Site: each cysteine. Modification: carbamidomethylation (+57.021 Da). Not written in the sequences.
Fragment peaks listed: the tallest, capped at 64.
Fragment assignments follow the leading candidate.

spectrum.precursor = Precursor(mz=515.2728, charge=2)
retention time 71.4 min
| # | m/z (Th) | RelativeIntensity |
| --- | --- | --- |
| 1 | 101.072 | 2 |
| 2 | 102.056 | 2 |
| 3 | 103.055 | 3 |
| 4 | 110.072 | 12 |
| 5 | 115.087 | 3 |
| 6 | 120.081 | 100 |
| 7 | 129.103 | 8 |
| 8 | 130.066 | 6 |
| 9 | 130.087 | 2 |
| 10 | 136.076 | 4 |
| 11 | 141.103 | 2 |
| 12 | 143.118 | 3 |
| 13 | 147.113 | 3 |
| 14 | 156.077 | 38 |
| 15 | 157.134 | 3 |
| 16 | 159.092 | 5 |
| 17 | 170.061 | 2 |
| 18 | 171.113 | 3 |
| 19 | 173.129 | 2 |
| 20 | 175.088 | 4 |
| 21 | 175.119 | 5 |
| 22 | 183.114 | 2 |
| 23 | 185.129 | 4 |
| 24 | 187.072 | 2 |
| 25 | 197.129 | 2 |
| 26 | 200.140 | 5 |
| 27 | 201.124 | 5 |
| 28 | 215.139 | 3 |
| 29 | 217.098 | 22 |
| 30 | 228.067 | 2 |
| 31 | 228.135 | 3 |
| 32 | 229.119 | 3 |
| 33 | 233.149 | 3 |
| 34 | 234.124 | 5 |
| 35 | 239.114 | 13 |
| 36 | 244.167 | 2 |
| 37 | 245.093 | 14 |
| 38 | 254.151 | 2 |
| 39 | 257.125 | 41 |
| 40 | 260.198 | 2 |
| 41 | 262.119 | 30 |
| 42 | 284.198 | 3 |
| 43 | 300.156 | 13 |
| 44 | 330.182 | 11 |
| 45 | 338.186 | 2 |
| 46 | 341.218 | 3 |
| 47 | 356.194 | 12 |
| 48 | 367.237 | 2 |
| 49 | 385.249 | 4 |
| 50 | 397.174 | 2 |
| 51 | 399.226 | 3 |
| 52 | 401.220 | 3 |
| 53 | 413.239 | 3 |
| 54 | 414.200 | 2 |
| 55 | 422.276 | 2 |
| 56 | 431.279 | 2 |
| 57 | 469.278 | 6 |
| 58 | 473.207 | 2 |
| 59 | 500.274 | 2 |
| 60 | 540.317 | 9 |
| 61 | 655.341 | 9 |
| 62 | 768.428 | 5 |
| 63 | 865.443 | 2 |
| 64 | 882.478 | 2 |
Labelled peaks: {"156.077": "y_1", "257.125": "y_2", "356.194": "y_3", "469.278": "y_4", "540.317": "y_5", "655.341": "y_6", "768.428": "y_7", "882.478": "y_8", "262.119": "b_2", "239.114": "y_2-H2O", "338.186": "y_3-H2O", "865.443": "y_8-NH3", "245.093": "b_2-NH3", "473.207": "b_4-NH3", "234.124": "a_2", "157.134": "int AL-CO", "173.129": "int VT-CO", "183.114": "int VT-H2O", "185.129": "int AL", "187.072": "int DA", "200.140": "int NL-CO", "201.124": "int VT", "228.135": "int NL", "229.119": "int LD", "284.198": "int ALV", "300.156": "int LDA", "385.249": "int ALVT", "399.226": "int DALV", "413.239": "int LDAL", "414.200": "int NLDA", "110.072": "imm(H)", "120.081": "imm(F)"}
Top candidate: FNLDALVTH (99%)
Formula: C47H72N12O14
Precursor mass error: +1.9 ppm
Share of listed intensity explained: 75%
From protein: All-trans-retinol dehydrogenase [NAD(+)] ADH4 (ADH4, P08319)
Protein's organism: Homo sapiens
Observed mass: 1028.531 Da
Order taken from the database: none

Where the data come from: Taxonomy: Homo sapiens. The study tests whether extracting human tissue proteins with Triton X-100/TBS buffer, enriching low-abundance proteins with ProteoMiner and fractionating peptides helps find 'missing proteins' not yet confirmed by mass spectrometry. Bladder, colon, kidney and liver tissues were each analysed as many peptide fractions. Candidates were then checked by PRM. Conditions of this sample: material: liver tissue; method: LC-MS/MS, Q Exactive HF. Dissociation method: HCD.